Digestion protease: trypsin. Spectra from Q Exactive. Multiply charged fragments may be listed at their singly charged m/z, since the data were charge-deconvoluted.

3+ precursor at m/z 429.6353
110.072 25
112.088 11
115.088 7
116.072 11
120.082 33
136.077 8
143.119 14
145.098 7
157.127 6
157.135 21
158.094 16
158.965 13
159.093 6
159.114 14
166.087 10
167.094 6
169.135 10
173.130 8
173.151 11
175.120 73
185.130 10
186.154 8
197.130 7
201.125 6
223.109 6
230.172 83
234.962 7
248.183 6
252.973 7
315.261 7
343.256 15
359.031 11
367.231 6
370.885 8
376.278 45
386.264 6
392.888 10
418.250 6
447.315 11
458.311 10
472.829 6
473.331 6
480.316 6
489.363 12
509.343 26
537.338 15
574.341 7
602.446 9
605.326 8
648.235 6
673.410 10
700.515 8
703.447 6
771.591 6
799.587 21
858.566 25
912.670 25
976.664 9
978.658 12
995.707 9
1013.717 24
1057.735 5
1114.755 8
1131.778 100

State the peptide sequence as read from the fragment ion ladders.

The neutral mass is 1285.884 Da for the 3+ precursor at m/z 429.6353.

b ladder (N-terminus first), start = proton (1.007):
b1 343.256: +342.249 = L/I with the terminal +229.16
b2 700.515: +357.259 = K(+229.16)
b3 799.587: +99.072 = V
b4 912.670: +113.083 = L/I
b5 1013.717: +101.047 = T
Step from the last b ion to MH+ less water: 255.16 = a mass that would fit R + V

Partial sequence: [+229.1629]-LK[+229.1629]VLT(255.16 Da). Mass does not tell L from I, so L stands for either.

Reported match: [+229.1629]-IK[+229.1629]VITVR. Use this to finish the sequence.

VR weighs 255.170, for the gap of 255.16.
Calculated mass 1285.885 Da; observed 1285.884 Da.

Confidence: near certain
Annotated peaks:
mz,ion
175.120,y_1 +R
472.829,y_6++
343.256,b_1 +[+229.1629]-I
700.515,b_2 +K[+229.1629]
799.587,b_3 +V
912.670,b_4 +I
1013.717,b_5 +T
158.094,y_1-NH3
995.707,b_5-H2O
315.261,a_1
771.591,a_3
112.088,Imm-R-NH3
230.172,whole tag
473.331,y_6++ 13C